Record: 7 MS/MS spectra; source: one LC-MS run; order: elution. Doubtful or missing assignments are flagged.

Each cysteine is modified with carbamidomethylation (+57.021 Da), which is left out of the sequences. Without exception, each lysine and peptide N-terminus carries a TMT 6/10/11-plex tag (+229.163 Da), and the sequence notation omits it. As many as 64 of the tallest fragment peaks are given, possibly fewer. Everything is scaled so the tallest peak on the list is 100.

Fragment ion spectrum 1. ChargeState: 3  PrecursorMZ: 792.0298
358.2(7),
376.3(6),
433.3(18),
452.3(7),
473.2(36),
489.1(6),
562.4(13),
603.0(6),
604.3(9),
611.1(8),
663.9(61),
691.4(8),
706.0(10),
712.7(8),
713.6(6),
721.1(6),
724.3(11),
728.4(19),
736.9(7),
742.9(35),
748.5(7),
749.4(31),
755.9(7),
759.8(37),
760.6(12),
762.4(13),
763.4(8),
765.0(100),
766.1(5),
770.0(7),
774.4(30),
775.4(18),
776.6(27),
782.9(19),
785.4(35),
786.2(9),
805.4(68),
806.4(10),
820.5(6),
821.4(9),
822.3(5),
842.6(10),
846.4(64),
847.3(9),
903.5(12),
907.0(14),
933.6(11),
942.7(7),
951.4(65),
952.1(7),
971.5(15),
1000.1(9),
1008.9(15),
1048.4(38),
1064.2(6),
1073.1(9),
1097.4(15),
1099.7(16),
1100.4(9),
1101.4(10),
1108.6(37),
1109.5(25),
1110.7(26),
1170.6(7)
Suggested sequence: QN(deam)GSNDSDRYSDNEEGK, probability 0.98
Annotated peaks: b1 = 358.2, y1 = 376.3, y2 = 433.3, b2 = 473.2, y3 = 562.4, b9^2+ = 603.0, y9^2+ = 663.9, y4 = 691.4, y11-H2O^2+ = 755.9, y11^2+ = 765.0, b12^2+ = 785.4, y5 = 805.4, y5 13C = 806.4, b13^2+ = 842.6, b6 = 846.4, b6 13C = 847.3, y6-NH3 = 903.5, b14^2+ = 907.0, y15^2+ = 951.4, b15^2+ = 971.5, b16^2+ or y16-H2O^2+ = 1000.1, y16^2+ = 1008.9, b8 = 1048.4, y8 = 1170.6

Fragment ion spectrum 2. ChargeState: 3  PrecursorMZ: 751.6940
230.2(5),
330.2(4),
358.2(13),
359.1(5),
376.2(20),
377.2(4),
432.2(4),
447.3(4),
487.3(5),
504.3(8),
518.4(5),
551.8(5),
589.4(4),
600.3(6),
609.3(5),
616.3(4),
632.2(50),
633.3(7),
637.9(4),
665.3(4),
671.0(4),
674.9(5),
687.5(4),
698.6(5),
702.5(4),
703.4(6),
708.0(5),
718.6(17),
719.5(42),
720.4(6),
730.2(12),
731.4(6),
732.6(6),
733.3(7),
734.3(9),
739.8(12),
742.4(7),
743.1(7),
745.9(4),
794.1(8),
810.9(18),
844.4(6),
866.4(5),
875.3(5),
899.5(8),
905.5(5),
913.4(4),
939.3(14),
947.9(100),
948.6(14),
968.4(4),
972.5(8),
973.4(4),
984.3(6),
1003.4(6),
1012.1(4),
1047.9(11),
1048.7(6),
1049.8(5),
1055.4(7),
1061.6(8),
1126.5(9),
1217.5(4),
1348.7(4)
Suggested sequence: N(deam)SGQNLEEDMGQSEQK, probability 0.65; or NSGQN(deam)LEEDMGQSEQK, probability 0.25
The fragments leave the site open.
Annotated peaks for the leading candidate: y1-H2O = 358.2, y1 = 376.2, y1 13C = 377.2, b2 = 432.2, y2 = 504.3, b8^2+ = 551.8, b9^2+ = 609.3, y3-NH3 = 616.3, y9-H2O^2+ or y9-NH3^2+ = 632.2, b10^2+ = 674.9, b13^2+ = 810.9, b6 = 844.4, b14^2+ = 875.3, y6 = 905.5, b15^2+ = 939.3, b9 = 1217.5, b10 = 1348.7

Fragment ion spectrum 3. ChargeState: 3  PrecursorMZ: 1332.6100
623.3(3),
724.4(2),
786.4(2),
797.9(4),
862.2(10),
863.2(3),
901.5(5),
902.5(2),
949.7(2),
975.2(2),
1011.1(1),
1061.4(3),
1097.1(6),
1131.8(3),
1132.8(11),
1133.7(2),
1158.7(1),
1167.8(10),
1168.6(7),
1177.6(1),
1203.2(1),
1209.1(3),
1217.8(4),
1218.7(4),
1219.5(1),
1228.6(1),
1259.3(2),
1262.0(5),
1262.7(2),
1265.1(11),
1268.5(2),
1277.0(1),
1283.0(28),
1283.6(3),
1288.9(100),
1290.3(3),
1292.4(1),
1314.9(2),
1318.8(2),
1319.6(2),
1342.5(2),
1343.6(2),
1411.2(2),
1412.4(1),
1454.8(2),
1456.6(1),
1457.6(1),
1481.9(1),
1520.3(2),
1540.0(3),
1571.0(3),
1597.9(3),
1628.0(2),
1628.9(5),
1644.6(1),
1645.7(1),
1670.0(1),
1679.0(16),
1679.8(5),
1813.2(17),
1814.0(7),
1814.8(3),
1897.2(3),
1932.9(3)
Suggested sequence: NAGNAEDPHTETQQ(deam)PEATAAATSNPSSM(ox)TDTPGNPAAP selected as M+1, probability 0.45; or NAGNAEDPHTETQ(deam)QPEATAAATSNPSSM(ox)TDTPGNPAAP selected as M+1, probability 0.20; or NAGN(deam)AEDPHTETQQPEATAAATSNPSSM(ox)TDTPGNPAAP selected as M+1, probability 0.05; or N(deam)AGNAEDPHTETQQPEATAAATSNPSSM(ox)TDTPGNPAAP selected as M+1, probability 0.05; or none of these, probability 0.25
Annotated peaks for the leading candidate: y7 = 623.3, y8 = 724.4, b13^2+ = 797.9, b14^2+ = 862.2, b7 = 901.5, b7 13C = 902.5, b19^2+ = 1097.1, b20^2+ = 1132.8, b21^2+ = 1167.8, b23^2+ = 1262.0, y26^2+ = 1265.1, b26^2+ = 1411.2, b16-NH3 = 1932.9

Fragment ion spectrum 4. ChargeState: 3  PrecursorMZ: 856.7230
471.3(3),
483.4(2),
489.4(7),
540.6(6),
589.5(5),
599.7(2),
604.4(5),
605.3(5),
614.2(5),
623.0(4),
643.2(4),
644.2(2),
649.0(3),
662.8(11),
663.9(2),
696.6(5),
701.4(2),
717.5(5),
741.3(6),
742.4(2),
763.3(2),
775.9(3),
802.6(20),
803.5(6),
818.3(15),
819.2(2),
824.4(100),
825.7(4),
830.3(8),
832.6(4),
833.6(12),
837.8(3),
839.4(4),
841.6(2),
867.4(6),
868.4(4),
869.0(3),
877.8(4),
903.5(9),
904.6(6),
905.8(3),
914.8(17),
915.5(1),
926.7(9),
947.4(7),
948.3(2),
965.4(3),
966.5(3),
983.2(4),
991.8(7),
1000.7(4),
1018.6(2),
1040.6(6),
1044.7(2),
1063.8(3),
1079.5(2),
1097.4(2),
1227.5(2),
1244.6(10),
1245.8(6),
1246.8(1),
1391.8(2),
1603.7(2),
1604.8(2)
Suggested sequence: none found

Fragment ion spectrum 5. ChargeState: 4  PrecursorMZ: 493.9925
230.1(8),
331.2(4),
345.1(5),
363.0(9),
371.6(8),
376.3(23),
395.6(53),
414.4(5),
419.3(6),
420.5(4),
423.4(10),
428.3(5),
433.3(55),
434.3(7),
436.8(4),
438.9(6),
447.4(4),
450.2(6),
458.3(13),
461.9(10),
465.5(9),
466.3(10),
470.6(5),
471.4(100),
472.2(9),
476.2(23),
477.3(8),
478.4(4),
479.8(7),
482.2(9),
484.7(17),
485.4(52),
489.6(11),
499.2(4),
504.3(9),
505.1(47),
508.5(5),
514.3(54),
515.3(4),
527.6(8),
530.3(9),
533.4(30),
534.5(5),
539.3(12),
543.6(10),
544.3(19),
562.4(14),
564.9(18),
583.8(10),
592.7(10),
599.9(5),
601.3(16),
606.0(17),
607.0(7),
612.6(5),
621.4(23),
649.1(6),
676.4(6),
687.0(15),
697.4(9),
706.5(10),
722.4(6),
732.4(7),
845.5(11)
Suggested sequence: DGQAMLWDLNEGK with a calcium ion in place of two protons (+37.947 Da) (unlocalised), probability 0.90
Annotated peaks: y1 = 376.3, b6^2+ = 423.4, y2 = 433.3, y2 13C = 434.3, parent-H2O^4+ = 489.6, b3 = 530.3, y3 = 562.4, y7^2+ = 564.9, b8-H2O^2+ = 583.8, b8^2+ = 592.7, b4 = 601.3, y8^2+ = 621.4, y4 = 676.4, y9^2+ = 687.0, b10-H2O^2+ = 697.4, b10^2+ = 706.5, y10^2+ = 722.4, b5 = 732.4, b6 = 845.5

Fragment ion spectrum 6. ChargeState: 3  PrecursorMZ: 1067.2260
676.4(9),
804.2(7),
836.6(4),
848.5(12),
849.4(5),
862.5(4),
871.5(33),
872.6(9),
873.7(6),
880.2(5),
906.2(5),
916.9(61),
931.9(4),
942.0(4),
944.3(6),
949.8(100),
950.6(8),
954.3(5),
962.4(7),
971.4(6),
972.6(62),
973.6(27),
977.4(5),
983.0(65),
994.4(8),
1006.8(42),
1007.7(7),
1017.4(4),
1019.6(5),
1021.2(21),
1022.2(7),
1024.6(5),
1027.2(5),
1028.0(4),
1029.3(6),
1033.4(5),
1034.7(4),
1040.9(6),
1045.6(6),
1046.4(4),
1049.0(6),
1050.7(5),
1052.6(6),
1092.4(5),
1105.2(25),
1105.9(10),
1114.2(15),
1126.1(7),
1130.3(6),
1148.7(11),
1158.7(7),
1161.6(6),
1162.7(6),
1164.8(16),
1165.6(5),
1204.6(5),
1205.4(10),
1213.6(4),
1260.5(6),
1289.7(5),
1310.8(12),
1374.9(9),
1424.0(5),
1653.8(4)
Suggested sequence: EFAVTATPDQYSLCEVSVTPEGVIK selected as M+1, probability 0.90
Annotated peaks: b4 = 676.4, b6 = 848.5, b6 13C = 849.4, y6 = 871.5, y6 13C = 872.6, b15-H2O^2+ = 962.4, y7 = 972.6, y7 13C = 973.6, y16^2+ = 1019.6, b16^2+ = 1021.2, b18-H2O^2+ = 1105.2, b18^2+ = 1114.2, y9 = 1158.7, b9 = 1161.6, b19^2+ = 1164.8, b10 = 1289.7

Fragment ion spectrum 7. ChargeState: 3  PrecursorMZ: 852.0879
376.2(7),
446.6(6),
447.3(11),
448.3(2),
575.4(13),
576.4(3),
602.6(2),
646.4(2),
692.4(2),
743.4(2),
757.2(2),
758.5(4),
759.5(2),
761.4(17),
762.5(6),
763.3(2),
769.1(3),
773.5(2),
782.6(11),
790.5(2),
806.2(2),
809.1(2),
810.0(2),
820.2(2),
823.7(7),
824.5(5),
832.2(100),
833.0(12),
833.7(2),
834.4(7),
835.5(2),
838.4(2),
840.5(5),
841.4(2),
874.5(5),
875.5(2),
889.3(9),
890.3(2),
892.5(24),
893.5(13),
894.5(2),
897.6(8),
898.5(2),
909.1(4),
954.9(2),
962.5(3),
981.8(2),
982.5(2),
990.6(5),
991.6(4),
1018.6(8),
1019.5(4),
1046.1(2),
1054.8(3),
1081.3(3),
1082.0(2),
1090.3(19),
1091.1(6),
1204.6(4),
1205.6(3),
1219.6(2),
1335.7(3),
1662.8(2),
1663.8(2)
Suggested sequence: SVNEVMEWMNNVMN(deam)AQAK, probability 0.98
Annotated peaks: y1 = 376.2, y2 = 447.3, y2 13C = 448.3, y3 = 575.4, y3 13C = 576.4, y4 = 646.4, y5-H2O = 743.4, b5 = 758.5, b5 13C = 759.5, y5 = 761.4, y5 13C = 762.5, y11^2+ = 769.1, b11^2+ = 782.6, b12^2+ = 832.2, y12^2+ = 833.7, y6-H2O = 874.5, y6 = 892.5, y6 13C = 893.5, b13^2+ = 897.6, b14^2+ = 954.9, b7 = 1018.6, b7 13C = 1019.5, b17^2+ = 1090.3, b8 = 1204.6, b8 13C = 1205.6, y9 = 1219.6, b9 = 1335.7, b12 = 1662.8, b12 13C = 1663.8

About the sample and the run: Material from Homo sapiens was analysed. The sample: fraction: 2. Enzyme used for proteolysis: trypsin. The peptide ions were fragmented by CID; the mass spectrometer was Orbitrap Fusion Lumos. Expect fragment mass errors of up to 0.5 m/z.